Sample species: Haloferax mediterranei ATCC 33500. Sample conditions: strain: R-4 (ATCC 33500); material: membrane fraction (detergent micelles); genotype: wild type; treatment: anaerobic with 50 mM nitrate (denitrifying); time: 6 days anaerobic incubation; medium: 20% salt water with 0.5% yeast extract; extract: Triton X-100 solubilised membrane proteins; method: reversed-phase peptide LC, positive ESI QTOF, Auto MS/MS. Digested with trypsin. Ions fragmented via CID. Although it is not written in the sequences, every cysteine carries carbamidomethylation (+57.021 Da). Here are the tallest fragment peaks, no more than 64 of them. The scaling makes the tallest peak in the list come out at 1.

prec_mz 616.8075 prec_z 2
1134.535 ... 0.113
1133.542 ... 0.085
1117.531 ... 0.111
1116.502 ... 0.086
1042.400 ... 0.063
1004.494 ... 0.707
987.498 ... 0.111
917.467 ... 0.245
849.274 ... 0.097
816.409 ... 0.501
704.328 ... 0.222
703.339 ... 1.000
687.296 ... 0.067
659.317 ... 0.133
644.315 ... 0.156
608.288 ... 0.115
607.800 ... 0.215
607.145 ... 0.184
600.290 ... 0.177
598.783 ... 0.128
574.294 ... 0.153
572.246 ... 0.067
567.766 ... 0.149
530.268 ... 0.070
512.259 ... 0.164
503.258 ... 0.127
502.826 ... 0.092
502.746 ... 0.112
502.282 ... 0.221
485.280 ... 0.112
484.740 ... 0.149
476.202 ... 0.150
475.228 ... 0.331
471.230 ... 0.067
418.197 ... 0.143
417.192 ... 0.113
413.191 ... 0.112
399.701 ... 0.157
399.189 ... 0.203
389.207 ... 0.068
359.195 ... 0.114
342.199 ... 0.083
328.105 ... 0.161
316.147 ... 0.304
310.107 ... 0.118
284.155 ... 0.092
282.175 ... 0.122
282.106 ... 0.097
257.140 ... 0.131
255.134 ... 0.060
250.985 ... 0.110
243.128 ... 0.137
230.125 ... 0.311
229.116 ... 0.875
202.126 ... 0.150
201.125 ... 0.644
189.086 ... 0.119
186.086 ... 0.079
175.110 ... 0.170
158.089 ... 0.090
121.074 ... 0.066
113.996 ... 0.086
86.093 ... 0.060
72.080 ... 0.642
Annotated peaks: 475.228 is y4; 574.294 is y5 +V; 703.339 is y6 +E; 816.409 is y7 +I; 917.467 is y8 +T; 1004.494 is y9 +S; 502.746 is y9++; 1133.542 is y10 +E; 229.116 is b2 +VE; 316.147 is b3 +S; 417.192 is b4 +T; 530.268 is b5 +I; 659.317 is b6 +E; 158.089 is y1-NH3; 399.701 is y7-H2O++; 1116.502 is y10-NH3; 399.189 is b4-H2O; 512.259 is b5-H2O; 201.125 is a2; 502.282 is a5; 607.800 is precursor-H2O++; 608.288 is precursor-NH3++; 186.086 is internal NA; 189.086 is internal ST; 342.199 is internal IEV; 72.080 is imm. V; 86.093 is imm. L/I; 202.126 is a2 13C
Rank 1: VESTIEVNADR
Assignment confidence: 0.99
Precursor mass error: -3.2 ppm; Intensity explained: 63%; Species: Haloferax mediterranei; Observed mass: 1231.600 Da; Order taken from the database: N8-R11